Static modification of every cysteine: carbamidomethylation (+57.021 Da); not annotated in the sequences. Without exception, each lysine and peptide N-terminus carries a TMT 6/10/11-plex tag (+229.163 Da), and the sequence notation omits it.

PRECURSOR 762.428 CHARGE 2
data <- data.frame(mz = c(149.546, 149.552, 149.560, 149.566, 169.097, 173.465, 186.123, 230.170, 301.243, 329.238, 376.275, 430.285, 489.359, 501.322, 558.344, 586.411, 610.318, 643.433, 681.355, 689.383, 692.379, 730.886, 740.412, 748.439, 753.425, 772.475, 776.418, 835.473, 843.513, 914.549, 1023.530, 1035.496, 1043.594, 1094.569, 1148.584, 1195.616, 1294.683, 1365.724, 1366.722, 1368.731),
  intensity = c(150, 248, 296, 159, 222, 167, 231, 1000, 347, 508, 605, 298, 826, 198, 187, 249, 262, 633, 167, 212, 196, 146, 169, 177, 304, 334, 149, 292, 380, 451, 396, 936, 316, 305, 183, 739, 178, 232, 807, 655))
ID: VTAGMSGSDIK (confidence 99%)
Modifications: only the fixed ones | Molecular formula: C59[13C]8H116N14[15N]2O21S | Intensity explained: 54% | Cleavages seen: 8 of 10 | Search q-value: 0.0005 | From protein: Membrane-spanning ATPase-like protein (CTHT_0034230, G0S654) | Protein's organism: Chaetomium thermophilum | Precursor neutral mass: 1522.841 Da | Residues the ladder does not order: G7-D9
Annotated peaks:
230.170  cleaved tag
301.243  a1
329.238  b1
376.275  y1
430.285  b2
489.359  y2
501.322  b3
558.344  b4
689.383  b5
748.439  y5
753.425  precursor-H2O 2+
776.418  b6
835.473  y6
1023.530  y8
1035.496  b9
1094.569  y9
1148.584  b10
1195.616  y10

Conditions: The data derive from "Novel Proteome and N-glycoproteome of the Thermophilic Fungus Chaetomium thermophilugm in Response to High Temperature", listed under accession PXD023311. Sample species: Thermochaetoides thermophila. Experimental condition: strain: CGMCC 3.17990; material: mycelium; medium: CCM medium; time: 3 days growth; temperature: 30, 50 and 55 °C mixed in one TMT set; fraction: 5. Enzyme used for proteolysis: trypsin. Spectra were recorded on Q Exactive Plus using HCD fragmentation.